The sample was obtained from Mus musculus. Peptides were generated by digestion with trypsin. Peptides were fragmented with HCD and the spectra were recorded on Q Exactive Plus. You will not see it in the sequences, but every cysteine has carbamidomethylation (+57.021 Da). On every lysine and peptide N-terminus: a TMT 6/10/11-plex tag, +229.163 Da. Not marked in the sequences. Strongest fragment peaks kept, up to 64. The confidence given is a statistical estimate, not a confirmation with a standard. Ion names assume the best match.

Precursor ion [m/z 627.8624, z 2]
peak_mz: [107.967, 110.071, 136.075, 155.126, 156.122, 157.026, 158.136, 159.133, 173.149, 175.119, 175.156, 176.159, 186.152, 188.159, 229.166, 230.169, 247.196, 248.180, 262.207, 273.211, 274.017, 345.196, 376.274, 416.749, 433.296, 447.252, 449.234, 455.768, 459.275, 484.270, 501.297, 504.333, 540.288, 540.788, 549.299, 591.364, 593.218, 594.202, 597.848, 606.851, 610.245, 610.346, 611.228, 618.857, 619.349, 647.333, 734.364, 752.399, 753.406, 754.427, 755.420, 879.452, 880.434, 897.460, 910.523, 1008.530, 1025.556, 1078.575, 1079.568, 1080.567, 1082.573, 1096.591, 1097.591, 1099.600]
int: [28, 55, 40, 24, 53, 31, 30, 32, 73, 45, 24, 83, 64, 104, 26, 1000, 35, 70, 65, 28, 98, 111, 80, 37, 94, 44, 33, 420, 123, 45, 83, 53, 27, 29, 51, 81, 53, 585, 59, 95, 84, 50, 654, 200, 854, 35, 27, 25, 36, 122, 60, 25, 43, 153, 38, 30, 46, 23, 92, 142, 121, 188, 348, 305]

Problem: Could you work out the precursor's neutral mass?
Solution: It comes to 1253.710 Da, via (m/z − 1.00728) × 2.

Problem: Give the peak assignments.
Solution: 376.274 [y1 +K] | 433.296 [y2 +G] | 504.333 [y3 +A] | 591.364 [y4 +S] | 754.427 [y5 +Y] | 910.523 [y6 +R] | 455.768 [y6++] | 345.196 [b1 +D] | 501.297 [b2 +R] | 879.452 [b6] | 447.252 [y6-NH3++] | 484.270 [b2-NH3] | 647.333 [b3-NH3] | 734.364 [b4-NH3] | 618.857 [p-H2O++] | 619.349 [p-NH3++] | 136.075 [imm(Y)] | 230.169 [whole tag]

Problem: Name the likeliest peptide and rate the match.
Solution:
* DRYSAGK	0.99

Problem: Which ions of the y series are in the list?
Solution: y1, y2, y3, y4, y5 and y6.

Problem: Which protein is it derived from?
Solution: Probable ATP-dependent RNA helicase DDX5 (Ddx5, Q61656), residues 495 to 501.